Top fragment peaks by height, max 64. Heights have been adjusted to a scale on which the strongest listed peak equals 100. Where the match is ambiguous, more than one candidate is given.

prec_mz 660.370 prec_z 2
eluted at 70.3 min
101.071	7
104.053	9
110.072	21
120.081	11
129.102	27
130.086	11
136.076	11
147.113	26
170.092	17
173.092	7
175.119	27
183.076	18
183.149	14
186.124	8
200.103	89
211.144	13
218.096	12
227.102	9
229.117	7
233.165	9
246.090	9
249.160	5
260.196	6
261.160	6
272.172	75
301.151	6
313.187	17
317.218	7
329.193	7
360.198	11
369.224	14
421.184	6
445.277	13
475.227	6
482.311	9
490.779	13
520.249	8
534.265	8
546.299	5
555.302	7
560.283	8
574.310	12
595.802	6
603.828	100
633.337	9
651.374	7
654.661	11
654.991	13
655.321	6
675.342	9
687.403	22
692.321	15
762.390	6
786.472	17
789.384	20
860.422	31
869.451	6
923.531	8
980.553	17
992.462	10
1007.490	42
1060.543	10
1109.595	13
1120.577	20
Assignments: 147.113 y1 +K; 260.196 y2 +L; 317.218 y3 +G; 445.277 y5 +GA; 687.403 y7 +LE; 786.472 y8 +V; 923.531 y9 +H; 980.553 y10 +G; 490.779 y10++; 1109.595 y11 +E; 555.302 y11++; 603.828 y12++ +P; 211.144 b2 +LP; 534.265 b5 +EGH; 633.337 b6 +V; 1060.543 b11; 129.102 y1-H2O; 130.086 y1-NH3; 546.299 y11-H2O++; 183.149 a2; 421.184 PEGH internal; 520.249 PEGHV internal; 110.072 H immonium
Possible identities:
- LPEGHVLEGAGLK | 99%
Monoisotopic mass: 1318.7245 Da
Backbone bonds with an ion: 10 of 12
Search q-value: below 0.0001
Protein match: Protein AHNAK2 (AHNAK2, Q8IVF2)
Residues: 3211-3223
Species: Homo sapiens
Precursor neutral mass: 1318.725 Da
Stretches of unproven order: L7-E8, G9-A10
Further peaks fit a co-eluting peptide: AQIFANTVDNAR/2 at m/z 660.34, with 175.119 y1; 200.103 b2; 313.187 b3; 360.198 y3; 475.227 y4; 675.342 y6; 789.384 y7; 860.422 y8; 1007.490 y9; 1120.577 y10

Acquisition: Species listed for the study: Homo sapiens and Mus musculus. Proteolytic enzyme: trypsin. These spectra were measured on Q Exactive.